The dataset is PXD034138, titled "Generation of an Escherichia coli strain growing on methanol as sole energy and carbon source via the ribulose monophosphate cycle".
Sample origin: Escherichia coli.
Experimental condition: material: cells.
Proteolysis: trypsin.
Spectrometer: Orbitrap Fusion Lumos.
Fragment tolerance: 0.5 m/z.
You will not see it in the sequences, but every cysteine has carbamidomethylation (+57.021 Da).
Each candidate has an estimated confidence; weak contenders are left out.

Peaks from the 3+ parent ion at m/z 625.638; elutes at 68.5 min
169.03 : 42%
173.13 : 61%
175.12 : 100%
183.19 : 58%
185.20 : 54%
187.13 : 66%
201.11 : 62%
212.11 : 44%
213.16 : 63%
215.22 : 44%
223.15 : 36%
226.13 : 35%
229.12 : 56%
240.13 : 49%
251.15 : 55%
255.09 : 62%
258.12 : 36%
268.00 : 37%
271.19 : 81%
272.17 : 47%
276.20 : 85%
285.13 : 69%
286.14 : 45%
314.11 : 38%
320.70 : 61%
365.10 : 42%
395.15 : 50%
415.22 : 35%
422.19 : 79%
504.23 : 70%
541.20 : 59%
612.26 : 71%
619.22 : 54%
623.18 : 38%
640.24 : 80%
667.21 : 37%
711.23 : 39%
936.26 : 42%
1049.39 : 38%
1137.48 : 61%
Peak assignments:
175.12 → y1
276.20 → y2
504.23 → y4
619.22 → y5
936.26 → y8
1049.39 → y9
365.10 → b3
183.19 → b3^2
422.19 → b4
285.13 → b5^2
640.24 → b6
320.70 → b6^2
314.11 → b9^3
Matches:
1) RAHGFAVSLDSDDVETR: 0.99
PTMs: none | Elemental formula: C78H123N25O29 | Share of listed intensity explained: 37% | Bond coverage: 10 of 16 | Source protein: Uncharacterized HTH-type transcriptional regulator YciT (yciT, P76034) | Residues: 49-65